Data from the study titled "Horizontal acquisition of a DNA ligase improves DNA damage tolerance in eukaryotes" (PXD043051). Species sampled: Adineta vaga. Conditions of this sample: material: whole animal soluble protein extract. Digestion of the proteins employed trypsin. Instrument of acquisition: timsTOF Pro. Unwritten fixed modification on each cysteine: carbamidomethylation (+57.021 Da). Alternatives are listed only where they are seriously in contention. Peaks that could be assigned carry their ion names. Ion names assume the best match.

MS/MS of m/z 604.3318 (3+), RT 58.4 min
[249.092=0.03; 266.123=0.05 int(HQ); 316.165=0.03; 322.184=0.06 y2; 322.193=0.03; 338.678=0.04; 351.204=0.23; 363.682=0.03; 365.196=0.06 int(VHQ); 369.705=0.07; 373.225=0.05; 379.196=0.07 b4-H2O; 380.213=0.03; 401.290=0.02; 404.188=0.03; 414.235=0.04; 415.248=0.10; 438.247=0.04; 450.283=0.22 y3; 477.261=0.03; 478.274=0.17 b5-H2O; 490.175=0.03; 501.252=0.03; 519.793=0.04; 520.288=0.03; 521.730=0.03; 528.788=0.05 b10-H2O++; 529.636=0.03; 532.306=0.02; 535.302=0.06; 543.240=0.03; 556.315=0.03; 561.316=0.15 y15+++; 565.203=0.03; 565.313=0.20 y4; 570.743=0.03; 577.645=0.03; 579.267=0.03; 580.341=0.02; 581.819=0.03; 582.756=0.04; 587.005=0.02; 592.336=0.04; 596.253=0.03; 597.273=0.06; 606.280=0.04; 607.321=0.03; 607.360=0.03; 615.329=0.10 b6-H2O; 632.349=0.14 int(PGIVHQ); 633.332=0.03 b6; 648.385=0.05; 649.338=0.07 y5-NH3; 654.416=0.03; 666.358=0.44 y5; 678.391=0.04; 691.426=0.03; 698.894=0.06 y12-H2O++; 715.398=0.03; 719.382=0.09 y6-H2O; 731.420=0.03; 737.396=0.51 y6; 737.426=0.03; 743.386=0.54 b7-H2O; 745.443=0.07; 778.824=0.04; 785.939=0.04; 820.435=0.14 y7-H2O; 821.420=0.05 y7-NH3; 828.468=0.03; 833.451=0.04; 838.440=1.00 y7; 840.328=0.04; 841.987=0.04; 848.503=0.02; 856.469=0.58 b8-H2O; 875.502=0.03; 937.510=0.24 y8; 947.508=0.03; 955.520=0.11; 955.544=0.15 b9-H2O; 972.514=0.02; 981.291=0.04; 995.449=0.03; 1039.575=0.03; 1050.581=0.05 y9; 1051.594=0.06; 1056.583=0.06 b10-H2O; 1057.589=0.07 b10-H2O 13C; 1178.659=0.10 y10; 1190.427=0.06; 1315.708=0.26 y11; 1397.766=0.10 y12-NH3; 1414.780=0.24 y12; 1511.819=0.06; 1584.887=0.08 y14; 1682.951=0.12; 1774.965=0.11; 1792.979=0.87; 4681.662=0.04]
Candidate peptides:
#1 EPGIVHQLVTATDKFR (0.99)
PTMs: none | Chemical formula: C81H131N23O24 | Error: -0.1 ppm | Backbone bonds with an ion: 13 of 15 | Observed mass: 1809.974 Da | Order not fixed by the main ion series: G3-I4, F15-R16